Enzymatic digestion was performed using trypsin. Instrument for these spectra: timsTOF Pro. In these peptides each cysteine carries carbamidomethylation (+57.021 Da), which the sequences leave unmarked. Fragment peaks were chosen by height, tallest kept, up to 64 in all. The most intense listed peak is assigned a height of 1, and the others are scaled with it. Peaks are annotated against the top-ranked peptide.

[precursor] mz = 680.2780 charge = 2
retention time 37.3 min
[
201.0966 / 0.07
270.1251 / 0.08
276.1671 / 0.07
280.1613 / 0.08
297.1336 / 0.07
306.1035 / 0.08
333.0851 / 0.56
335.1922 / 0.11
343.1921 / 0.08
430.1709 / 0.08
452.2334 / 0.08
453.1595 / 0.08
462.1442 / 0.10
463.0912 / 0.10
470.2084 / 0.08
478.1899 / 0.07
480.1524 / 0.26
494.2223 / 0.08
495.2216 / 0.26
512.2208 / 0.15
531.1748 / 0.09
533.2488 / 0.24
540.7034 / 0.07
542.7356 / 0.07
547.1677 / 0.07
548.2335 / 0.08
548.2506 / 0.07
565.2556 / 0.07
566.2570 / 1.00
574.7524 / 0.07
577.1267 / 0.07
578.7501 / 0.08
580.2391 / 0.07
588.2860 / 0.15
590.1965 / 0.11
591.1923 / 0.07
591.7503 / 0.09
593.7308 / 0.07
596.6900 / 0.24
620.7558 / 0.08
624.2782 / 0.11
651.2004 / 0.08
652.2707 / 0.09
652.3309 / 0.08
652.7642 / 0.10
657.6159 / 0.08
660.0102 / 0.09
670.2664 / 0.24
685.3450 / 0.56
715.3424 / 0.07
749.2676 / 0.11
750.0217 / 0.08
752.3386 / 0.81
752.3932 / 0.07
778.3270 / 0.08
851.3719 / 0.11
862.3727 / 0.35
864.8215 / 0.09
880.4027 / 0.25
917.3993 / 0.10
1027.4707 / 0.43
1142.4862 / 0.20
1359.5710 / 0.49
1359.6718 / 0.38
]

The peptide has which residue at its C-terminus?
Lysine (K)

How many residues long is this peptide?
The peptide is 11 residues long.

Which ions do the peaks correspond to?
{"335.1922": "y3", "495.2216": "y4", "566.2570": "y5", "752.3386": "y6", "880.4027": "y7", "1027.4707": "y8", "1142.4862": "y9", "333.0851": "b3", "480.1524": "b4", "478.1899": "y4-NH3", "548.2506": "y5-H2O", "862.3727": "y7-H2O", "591.7503": "y10-NH3^2", "462.1442": "b4-H2O", "590.1965": "b5-H2O", "591.1923": "b5-NH3", "533.2488": "internal FQWA"}

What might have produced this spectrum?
{"CGDFQWACTSK": "99%"}

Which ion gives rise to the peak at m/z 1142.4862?
m/z 1142.4862 is identified as y9, representing the last 9 residues (DFQWACTSK), charge 1+.

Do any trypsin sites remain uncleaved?
Zero missed sites.

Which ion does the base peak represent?
The signal at m/z 566.2570 is annotated y5: the last 5 residues (ACTSK), charge 1+.